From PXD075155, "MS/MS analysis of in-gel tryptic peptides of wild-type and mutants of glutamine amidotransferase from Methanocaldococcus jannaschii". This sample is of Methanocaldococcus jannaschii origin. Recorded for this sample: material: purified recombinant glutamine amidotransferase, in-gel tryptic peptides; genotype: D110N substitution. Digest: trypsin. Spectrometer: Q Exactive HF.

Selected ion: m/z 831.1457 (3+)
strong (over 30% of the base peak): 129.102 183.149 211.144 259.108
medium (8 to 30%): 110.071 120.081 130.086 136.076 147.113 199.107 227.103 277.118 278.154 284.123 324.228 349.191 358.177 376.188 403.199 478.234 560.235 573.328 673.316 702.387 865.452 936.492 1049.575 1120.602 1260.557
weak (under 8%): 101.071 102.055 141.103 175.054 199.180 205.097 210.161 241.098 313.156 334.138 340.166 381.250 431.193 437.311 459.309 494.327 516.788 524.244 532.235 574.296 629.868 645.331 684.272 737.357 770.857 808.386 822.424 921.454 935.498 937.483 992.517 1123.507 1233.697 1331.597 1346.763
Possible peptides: unassigned
Precursor neutral mass: 2490.415 Da